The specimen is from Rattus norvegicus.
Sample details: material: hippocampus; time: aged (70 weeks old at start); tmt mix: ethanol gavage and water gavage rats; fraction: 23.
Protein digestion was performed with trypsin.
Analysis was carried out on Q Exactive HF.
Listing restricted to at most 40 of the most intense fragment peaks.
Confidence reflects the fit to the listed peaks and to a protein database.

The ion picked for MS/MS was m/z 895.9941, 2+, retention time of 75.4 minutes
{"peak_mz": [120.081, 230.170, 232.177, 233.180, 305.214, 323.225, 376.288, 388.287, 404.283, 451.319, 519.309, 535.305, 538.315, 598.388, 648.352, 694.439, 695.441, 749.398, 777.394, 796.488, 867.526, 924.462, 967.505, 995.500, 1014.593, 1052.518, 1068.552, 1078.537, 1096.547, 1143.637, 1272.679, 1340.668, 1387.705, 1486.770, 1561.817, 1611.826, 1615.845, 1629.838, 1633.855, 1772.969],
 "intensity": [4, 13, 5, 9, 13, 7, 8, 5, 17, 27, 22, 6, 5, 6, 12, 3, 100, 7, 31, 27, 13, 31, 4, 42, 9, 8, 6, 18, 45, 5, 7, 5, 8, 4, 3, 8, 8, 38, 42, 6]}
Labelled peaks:
| m/z | ion |
|---|---|
| 451.319 | y1 |
| 598.388 | y2 |
| 695.441 | y3 |
| 796.488 | y4 |
| 867.526 | y5 |
| 1014.593 | y6 |
| 1143.637 | y7 |
| 1272.679 | y8 |
| 1387.705 | y9 |
| 404.283 | b1 |
| 519.309 | b2 |
| 648.352 | b3 |
| 777.394 | b4 |
| 924.462 | b5 |
| 995.500 | b6 |
| 1096.547 | b7 |
| 1340.668 | b9 |
| 1078.537 | b7-H2O |
| 376.288 | a1 |
| 749.398 | a4 |
| 967.505 | a6 |
| 1068.552 | a7 |
| 120.081 | imm. F |
| 305.214 | tag ion |
Peptide call: (+304.21)-VDEEFATPFK(+304.21)
Estimated confidence: almost certain, 99%
Mods: a TMTpro tag on the N-terminus and a TMTpro tag on K10
Share of listed intensity explained: 73%
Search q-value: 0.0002
Protein: Ankyrin 3 (Ank3, A0ABK0M8U1)
Protein's organism: Rattus norvegicus
Neutral mass: 1789.974 Da
Residues the ladder does not order: none